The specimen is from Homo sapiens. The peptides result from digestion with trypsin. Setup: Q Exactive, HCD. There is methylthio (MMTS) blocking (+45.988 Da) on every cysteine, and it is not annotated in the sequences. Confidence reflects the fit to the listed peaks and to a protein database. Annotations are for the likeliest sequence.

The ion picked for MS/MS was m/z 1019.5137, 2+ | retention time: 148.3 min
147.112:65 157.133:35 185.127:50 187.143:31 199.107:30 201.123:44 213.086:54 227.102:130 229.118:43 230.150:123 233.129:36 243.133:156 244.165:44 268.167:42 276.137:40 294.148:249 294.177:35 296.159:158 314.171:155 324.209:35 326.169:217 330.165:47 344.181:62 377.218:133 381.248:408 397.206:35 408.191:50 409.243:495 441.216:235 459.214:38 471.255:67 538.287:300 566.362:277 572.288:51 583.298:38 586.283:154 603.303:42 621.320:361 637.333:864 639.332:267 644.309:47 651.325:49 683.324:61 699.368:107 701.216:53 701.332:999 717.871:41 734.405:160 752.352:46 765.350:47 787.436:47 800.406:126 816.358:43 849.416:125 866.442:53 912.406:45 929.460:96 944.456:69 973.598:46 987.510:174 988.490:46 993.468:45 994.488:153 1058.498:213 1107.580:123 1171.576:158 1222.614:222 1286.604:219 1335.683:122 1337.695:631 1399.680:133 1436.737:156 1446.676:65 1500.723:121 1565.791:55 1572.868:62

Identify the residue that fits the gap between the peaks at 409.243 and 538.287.
The match is glutamate (E): gap 129.044, residue mass 129.043.

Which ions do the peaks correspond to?
147.112  y_1 +K
294.148  y_2 +M(+15.99)
441.216  y_3 +F
701.332  y_5 +PY
816.358  y_6 +D
944.456  y_7 +K
1058.498  y_8 +N
1171.576  y_9 +I
586.283  y_9 2+
1286.604  y_10 +D
1399.680  y_11 +I
1500.723  y_12 +T
296.159  b_3 +(-17.03)-QLA
409.243  b_4 +L
538.287  b_5 +E
639.332  b_6 +T
1337.695  b_12
717.871  b_13 2+ +P
230.150  y_2-CH4SO
276.137  y_2-H2O
377.218  y_3-CH4SO
637.333  y_5-CH4SO
1107.580  y_9-CH4SO
1222.614  y_10-CH4SO
1335.683  y_11-CH4SO
1436.737  y_12-CH4SO
621.320  b_6-H2O
734.405  b_7-H2O
268.167  a_3
381.248  a_4
987.510  precursor-CH4SO 2+
157.133  internal-LA-CO
185.127  internal-LA
201.123  internal-ID-CO
213.086  internal-DP
229.118  internal-ID
243.133  internal-LE
314.171  internal-ALE
326.169  internal-LET-H2O
330.165  internal-TID
344.181  internal-LET
408.191  internal-PYF
471.255  internal-DINK

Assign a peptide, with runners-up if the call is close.
(-17.03)-QLALETIDINKDPYFM(+15.99)K 99%

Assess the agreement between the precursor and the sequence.
Compared with the calculated m/z (1019.5137), the error amounts to 0.0 ppm.